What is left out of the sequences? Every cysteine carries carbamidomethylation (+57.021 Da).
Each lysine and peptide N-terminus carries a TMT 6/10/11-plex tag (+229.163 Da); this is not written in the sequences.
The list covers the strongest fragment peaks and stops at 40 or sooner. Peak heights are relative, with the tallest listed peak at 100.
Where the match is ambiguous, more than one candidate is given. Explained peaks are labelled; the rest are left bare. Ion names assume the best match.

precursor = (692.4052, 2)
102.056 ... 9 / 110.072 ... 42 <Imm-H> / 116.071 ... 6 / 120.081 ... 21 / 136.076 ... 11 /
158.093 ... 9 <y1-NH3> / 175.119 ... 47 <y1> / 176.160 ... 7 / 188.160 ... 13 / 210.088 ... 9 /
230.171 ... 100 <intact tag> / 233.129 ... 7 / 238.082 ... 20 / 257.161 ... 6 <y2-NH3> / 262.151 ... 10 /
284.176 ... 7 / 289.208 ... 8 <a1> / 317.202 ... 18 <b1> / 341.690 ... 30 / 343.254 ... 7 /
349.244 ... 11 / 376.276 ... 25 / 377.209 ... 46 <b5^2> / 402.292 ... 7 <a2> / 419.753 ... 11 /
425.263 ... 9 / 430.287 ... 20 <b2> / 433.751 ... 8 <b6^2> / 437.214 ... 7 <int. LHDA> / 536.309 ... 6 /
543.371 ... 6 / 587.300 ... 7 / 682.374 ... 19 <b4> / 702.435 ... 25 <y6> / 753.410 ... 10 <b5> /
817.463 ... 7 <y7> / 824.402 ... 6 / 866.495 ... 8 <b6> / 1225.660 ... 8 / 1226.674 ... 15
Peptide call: SLHDAIMIVR [confident, 99%]
Modifications: only the fixed ones; Molecular formula: C58[13C]4H107N16[15N]O16S; Species: Mus musculus; Residues whose order the peaks leave open: M7-V9

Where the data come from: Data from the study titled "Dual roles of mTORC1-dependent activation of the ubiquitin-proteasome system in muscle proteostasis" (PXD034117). The sample originates from Mus musculus. The sample: material: skeletal muscle. The proteins were cleaved with trypsin. Measurements were performed with Q Exactive HF as the instrument.